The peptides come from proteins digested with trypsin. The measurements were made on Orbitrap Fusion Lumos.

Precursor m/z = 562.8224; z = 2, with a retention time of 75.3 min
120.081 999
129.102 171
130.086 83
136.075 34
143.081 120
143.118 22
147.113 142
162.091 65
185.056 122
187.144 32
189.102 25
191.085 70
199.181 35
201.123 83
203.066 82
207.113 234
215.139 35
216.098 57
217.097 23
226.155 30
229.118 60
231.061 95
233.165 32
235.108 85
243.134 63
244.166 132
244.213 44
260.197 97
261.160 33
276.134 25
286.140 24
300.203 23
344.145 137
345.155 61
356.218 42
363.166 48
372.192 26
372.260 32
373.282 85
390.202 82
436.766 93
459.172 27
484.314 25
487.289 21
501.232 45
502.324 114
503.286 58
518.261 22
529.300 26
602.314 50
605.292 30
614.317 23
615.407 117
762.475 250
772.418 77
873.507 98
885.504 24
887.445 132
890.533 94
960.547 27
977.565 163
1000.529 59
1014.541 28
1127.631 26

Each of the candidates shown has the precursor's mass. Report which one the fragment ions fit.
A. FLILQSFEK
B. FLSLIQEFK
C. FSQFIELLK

Answer: C
Matched b and y ions by option: 3 for A, 3 for B and 10 for C.

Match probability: 99%
Marked peaks:
* 120.081 = immonium F
* 129.102 = y1-H2O+
* 130.086 = y1-NH3+
* 147.113 = y1+
* 207.113 = a2+
* 215.139 = IE-CO internal
* 216.098 = SQ internal
* 217.097 = b2-H2O+
* 233.165 = FI-CO internal
* 235.108 = b2+
* 243.134 = IE internal
* 260.197 = y2+
* 261.160 = FI internal
* 276.134 = QF internal
* 345.155 = b3-H2O+
* 356.218 = IEL internal
* 363.166 = b3+
* 372.192 = FIE-H2O internal
* 373.282 = y3+
* 390.202 = FIE internal
* 436.766 = y7-H2O++
* 484.314 = y4-H2O+
* 502.324 = y4+
* 503.286 = FIEL internal
* 518.261 = QFIE internal
* 615.407 = y5+
* 762.475 = y6+
* 873.507 = y7-NH3+
* 890.533 = y7+
* 960.547 = y8-NH3+
* 977.565 = y8+